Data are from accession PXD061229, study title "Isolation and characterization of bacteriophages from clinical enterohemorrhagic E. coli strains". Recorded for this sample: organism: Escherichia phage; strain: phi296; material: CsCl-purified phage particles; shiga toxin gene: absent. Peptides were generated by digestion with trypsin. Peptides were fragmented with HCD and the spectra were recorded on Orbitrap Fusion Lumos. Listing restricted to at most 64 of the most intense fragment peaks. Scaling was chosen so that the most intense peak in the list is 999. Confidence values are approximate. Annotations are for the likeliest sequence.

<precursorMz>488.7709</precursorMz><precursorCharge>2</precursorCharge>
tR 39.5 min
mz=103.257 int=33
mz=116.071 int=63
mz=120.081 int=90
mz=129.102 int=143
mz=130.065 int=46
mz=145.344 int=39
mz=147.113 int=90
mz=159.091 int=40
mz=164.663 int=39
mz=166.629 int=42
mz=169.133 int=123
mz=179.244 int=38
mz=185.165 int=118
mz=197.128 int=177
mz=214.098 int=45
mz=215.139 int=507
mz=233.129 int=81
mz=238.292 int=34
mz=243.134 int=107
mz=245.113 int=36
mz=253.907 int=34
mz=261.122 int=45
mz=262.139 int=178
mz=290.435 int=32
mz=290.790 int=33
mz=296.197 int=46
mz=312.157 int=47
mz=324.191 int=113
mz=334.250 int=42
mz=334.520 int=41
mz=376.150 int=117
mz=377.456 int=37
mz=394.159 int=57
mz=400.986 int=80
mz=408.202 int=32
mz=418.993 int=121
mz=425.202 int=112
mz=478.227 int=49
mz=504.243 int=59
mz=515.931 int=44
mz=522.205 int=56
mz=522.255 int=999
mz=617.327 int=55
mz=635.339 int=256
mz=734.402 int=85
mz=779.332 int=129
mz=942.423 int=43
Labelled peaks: y1 +K at 147.113; y2 +D at 262.139; y3 +Y at 425.202; y4 +P at 522.255; y5 +L at 635.339; y6 +V at 734.402; b2 +EI at 243.134; y1-H2O at 129.102; y2-NH3 at 245.113; y4-H2O at 504.243; y5-H2O at 617.327; b3-H2O at 324.191; a2 at 215.139; PY-CO internal at 233.129; PY internal at 261.122; PYD internal at 376.150
Plausible peptides:
1. EIVLPYDK - 99%
Precursor mass error: -0.5 ppm; Share of listed intensity explained: 62%; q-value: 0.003; Stretches of unproven order: E1-I2